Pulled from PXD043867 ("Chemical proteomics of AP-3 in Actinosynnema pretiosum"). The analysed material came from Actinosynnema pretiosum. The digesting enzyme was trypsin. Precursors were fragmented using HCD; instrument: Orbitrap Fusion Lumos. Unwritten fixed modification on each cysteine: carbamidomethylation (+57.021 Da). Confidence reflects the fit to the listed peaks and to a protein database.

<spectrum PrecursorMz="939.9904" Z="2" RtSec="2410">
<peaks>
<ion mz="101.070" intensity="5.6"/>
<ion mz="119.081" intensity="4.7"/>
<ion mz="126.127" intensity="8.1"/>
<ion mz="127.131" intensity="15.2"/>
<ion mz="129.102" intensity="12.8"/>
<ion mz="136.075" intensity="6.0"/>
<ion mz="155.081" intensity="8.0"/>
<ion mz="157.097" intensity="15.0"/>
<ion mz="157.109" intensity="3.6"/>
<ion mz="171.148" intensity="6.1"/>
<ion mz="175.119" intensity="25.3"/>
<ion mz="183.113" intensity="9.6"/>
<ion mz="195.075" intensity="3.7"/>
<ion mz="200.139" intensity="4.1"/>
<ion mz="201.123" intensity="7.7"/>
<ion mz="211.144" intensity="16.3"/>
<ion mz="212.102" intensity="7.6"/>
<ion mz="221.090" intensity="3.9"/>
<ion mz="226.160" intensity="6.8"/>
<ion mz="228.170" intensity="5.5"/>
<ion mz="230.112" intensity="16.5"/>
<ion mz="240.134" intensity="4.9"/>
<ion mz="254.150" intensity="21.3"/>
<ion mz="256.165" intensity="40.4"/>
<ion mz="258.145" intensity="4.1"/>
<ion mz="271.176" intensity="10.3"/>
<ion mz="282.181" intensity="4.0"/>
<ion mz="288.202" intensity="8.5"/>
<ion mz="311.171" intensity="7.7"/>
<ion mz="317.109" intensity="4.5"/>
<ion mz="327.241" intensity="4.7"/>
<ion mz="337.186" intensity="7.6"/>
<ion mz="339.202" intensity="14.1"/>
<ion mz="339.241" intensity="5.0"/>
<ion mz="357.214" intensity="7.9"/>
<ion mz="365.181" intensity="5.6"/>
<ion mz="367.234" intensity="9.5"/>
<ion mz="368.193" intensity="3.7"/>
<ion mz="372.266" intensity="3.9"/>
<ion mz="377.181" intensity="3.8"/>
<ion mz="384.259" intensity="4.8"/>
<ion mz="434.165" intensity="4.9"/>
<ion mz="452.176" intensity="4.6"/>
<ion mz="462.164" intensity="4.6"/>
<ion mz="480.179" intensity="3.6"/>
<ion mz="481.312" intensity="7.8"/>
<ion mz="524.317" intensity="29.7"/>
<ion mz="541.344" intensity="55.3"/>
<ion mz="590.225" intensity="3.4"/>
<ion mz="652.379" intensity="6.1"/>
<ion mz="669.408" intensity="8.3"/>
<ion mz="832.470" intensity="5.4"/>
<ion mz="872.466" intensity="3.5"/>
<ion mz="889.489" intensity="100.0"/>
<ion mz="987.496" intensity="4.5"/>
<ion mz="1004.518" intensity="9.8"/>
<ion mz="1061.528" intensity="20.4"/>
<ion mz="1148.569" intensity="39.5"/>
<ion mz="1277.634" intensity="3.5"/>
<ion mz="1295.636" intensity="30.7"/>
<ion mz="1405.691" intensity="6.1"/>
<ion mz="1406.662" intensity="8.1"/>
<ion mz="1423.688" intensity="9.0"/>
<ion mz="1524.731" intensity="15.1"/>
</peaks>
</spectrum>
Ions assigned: 101.070 is imm Q, 129.102 is a2, 136.075 is imm Y, 155.081 is int PG, 157.097 is b2, 157.109 is y1-H2O, 175.119 is y1, 183.113 is int VT-H2O, 201.123 is int VT, 212.102 is int TQ-H2O, 221.090 is int GY, 228.170 is a3, 230.112 is int TQ, 254.150 is int PGV, 256.165 is b3, 271.176 is y2-NH3, 288.202 is y2, 317.109 is int SGDG, 357.214 is int GVVT, 367.234 is int PGVL, 377.181 is int TQF, 524.317 is y5-NH3, 541.344 is y5, 652.379 is y6-NH3, 669.408 is y6, 832.470 is y7, 872.466 is y8-NH3, 889.489 is y8, 987.496 is y9-NH3, 1004.518 is y9, 1061.528 is y10, 1148.569 is y11, 1277.634 is y12-H2O, 1295.636 is y12, 1405.691 is y13-H2O, 1406.662 is y13-NH3, 1423.688 is y13, 1524.731 is y14
Peptide call: VGVVTQFSGDGYQPGVLR
Match probability: 0.99
PTMs: none
Formula: C84H131N23O26
Calculated mass: 1877.9636 Da
Protein match: Glutamyl-tRNA(Gln) amidotransferase subunit A (gatA, A0AA45L3Q7)
Species: Actinosynnema pretiosum
Measured neutral mass: 1877.966 Da
Stretches of unproven order: V1-G2, P14-V16